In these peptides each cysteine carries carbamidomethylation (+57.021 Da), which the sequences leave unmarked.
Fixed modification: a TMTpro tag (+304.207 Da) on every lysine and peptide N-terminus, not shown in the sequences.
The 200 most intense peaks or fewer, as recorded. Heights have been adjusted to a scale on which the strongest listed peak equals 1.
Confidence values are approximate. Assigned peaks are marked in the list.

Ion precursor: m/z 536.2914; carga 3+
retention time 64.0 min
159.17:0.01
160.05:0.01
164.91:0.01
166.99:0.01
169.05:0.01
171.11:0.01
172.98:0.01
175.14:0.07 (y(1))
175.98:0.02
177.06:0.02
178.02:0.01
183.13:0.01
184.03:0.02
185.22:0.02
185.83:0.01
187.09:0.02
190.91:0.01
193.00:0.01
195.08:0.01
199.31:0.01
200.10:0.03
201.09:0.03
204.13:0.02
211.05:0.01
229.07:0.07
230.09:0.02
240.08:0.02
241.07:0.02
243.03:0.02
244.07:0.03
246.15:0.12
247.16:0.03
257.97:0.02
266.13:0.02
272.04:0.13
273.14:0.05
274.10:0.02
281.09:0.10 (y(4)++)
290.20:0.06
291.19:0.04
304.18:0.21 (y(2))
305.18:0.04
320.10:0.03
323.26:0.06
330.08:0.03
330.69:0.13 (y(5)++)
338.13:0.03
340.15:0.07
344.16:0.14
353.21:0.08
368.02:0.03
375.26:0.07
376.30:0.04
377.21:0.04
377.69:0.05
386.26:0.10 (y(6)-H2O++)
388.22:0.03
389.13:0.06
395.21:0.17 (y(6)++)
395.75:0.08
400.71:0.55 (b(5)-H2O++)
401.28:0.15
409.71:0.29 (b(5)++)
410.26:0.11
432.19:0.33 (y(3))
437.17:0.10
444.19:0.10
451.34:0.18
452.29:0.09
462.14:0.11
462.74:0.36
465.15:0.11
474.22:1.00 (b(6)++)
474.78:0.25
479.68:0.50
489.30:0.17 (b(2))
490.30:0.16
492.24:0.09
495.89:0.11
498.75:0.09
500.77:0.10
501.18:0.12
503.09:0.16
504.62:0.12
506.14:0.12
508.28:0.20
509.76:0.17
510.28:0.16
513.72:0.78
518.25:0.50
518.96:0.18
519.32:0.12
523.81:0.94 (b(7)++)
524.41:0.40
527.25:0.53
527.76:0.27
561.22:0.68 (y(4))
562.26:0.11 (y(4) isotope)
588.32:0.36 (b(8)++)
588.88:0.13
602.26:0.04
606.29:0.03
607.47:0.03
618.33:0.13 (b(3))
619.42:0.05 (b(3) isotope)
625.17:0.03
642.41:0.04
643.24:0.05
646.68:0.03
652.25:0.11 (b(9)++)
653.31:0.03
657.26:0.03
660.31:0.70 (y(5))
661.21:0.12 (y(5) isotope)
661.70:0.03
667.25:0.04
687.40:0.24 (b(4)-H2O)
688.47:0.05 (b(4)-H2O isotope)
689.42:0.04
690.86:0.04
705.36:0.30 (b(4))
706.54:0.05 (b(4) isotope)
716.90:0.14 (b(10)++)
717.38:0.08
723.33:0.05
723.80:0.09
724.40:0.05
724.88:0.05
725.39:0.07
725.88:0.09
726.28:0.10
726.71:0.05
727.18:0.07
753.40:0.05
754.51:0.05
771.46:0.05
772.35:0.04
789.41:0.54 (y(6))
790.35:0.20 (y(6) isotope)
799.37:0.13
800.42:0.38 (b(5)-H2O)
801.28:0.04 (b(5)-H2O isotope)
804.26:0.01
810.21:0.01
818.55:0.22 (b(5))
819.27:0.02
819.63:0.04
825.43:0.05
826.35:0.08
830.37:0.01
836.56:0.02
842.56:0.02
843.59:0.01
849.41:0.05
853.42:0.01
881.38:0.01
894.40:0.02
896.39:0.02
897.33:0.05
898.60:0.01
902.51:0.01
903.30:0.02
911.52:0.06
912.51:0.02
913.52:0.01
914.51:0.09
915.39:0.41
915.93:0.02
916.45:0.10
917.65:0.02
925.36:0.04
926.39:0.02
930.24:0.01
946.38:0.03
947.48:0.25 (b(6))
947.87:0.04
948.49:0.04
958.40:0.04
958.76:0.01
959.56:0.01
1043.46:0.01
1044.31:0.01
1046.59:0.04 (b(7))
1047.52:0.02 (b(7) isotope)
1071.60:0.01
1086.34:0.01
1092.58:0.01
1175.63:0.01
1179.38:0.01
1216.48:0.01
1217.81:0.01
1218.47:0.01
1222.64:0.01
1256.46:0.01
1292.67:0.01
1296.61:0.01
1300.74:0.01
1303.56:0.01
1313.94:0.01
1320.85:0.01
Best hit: LAESLEVEQER
Posterior probability: 0.99
Monoisotopic mass: 1605.8535 Da
Mass error: -0.7 ppm
Backbone bonds with an ion: 9 of 10
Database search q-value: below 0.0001
From protein: Putative phosphotransferase (KY5_5845c, A0A291QHE1)
Organism: Streptomyces formicae
Precursor neutral mass: 1605.852 Da
Residues whose order the peaks leave open: L1-A2

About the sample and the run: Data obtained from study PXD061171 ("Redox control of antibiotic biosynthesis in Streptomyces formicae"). Material from Streptomyces formicae was analysed. Experimental condition: material: whole-cell biomass; medium: SFM agar; time: 5 days growth. Cleaved with trypsin. Mass spectrometer: Orbitrap Eclipse. Fragmentation method: CID. Fragments were measured at unit resolution, so match them within 0.5 m/z.